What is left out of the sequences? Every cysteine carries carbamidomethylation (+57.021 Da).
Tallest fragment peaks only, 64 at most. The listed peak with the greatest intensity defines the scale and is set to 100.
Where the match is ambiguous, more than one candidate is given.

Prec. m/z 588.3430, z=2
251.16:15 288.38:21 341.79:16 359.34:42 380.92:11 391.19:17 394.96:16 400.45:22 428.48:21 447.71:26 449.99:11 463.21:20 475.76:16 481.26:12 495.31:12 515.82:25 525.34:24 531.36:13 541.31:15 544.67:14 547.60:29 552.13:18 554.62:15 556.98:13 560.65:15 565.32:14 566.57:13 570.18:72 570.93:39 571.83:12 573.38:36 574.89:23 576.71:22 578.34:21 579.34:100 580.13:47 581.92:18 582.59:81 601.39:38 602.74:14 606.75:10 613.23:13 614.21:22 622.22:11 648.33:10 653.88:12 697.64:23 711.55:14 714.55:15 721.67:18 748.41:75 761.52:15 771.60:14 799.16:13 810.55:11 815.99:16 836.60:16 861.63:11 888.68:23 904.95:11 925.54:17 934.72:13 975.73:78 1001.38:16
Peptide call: SLNLFEIALR (prob. 0.99)
Modifications: none; Molecular formula: C54H90N14O15; Mass error: +0.4 ppm; Backbone bonds with an ion: 6 of 9; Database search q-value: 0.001; Observed mass: 1174.671 Da
Fragment assignments:
- 288.38: y2
- 359.34: y3
- 400.45: a4
- 428.48: b4
- 579.34: precursor-H2O++
- 601.39: y5
- 748.41: y6
- 861.63: y7
- 888.68: b8
- 975.73: y8

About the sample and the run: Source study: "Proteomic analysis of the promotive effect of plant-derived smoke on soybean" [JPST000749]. Sample conditions: organism: Glycine max (soybean). Proteins were digested with trypsin. These spectra were measured on LTQ Orbitrap. MS2 resolution: low (0.5 m/z tolerance).